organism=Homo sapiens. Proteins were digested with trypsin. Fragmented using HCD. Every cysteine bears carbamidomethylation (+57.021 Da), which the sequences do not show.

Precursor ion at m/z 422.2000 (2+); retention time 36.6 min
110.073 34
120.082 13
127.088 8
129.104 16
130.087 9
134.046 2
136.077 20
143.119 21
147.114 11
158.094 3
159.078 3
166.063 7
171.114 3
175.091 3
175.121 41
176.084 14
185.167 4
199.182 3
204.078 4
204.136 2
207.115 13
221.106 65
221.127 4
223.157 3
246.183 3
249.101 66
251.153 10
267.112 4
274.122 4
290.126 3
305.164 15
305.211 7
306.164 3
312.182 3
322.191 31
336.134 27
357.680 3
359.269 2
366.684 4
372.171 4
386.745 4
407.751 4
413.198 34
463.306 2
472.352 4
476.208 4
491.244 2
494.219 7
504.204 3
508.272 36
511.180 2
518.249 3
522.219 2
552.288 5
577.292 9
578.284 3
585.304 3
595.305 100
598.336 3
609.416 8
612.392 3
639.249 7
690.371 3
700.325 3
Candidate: (-17.03)-QHSWFR 0.99
Mods: cyclisation to pyroglutamate on the N-terminus
Chemical formula: C40H50N12O9
Theoretical neutral mass: 842.3824 Da
Intensity explained: 67%
Bonds covered: 5 of 5
Protein's organism: Homo sapiens
Neutral mass: 842.385 Da
Order taken from the database: none
Ion assignments:
y(1) 175.121
y(2) 322.191
y(3) 508.272
y(4) 595.305
y(5)²⁺ 366.684
b(2) 249.101
b(3) 336.134
b(4) 522.219
y(1)-NH3 158.094
y(2)-NH3 305.164
y(3)-NH3 491.244
y(4)-H2O 577.292
y(4)-NH3 578.284
y(5)-H2O²⁺ 357.680
b(4)-H2O 504.204
a(2) 221.106
a(4) 494.219
precursor-H2O²⁺ 413.198
internal-SW 274.122
imm(H) 110.073
imm(F) 120.082